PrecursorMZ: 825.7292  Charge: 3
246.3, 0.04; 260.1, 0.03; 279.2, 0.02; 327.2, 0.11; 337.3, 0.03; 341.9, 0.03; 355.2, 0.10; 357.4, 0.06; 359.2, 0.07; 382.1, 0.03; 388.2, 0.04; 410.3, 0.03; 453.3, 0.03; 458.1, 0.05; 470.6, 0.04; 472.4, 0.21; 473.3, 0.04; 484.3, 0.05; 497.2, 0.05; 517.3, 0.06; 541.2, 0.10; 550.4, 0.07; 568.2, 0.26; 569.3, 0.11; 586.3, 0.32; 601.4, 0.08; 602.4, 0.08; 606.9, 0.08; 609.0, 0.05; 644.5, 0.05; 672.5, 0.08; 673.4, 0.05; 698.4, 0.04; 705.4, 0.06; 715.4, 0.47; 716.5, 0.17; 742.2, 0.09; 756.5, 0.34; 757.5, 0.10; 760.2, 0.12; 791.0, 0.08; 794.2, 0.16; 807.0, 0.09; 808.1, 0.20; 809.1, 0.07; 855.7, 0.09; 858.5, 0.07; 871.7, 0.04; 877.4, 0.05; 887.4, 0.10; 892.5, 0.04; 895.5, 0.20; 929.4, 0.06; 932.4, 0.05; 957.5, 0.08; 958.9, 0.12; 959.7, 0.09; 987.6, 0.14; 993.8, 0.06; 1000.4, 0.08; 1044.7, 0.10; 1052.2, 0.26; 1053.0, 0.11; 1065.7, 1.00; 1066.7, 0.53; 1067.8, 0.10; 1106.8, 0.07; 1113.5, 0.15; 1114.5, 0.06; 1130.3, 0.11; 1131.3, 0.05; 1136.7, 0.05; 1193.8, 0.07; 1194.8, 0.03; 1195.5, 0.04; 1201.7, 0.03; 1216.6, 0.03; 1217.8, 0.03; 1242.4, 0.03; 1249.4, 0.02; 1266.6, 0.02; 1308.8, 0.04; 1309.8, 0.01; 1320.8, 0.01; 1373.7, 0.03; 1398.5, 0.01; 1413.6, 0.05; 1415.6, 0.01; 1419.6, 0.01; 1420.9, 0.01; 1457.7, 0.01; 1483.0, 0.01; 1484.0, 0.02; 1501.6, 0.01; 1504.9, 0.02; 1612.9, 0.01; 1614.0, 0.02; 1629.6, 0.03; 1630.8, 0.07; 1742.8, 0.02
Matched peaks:
359.2	y3
472.4	y4
601.4	y5
715.4	y6
957.5	y8
1044.7	y9
1216.6	y10
609.0	y10++
794.2	y13++
858.5	y14++
987.6	y16++
1052.2	y17++
1130.3	y19++
698.4	y6-NH3
355.2	b4-H2O
484.3	b5-H2O
742.2	b7-H2O
1000.4	b9-H2O
1113.5	b10-H2O
760.2	b13++ or b7
473.3	y4 iso1
1114.5	b10-H2O iso1
Interpretation: ESGVEEEEELKD(cam)SEINEILAR - 85%; or ESGVEEEEELK(cam)DSEINEILAR - 5%
Positional isomers that this scan does not fully resolve.
Modifications: carbamidomethylation on D12 | Molecular formula: C102H167N27O44 | Calculated mass: 2474.1660 Da | Explained intensity: 28% | From protein: Transcription regulatory protein SNF2 (SNF2, P22082) | Organism: Saccharomyces cerevisiae | Neutral mass: 2474.166 Da | Residues the ladder does not order: E1-S2, G3-V4, E9-K11, E14-I15, L19-R21

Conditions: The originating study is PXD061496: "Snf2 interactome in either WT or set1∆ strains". Species sampled: Saccharomyces cerevisiae. Conditions of this sample: material: Snf2-GFP affinity purification; extract: GFP nanobody pull-down, in-gel trypsin digest. Digested with trypsin. The instrument in this experiment was Orbitrap Fusion. Fragment masses are of low resolution, good to about 0.5 m/z.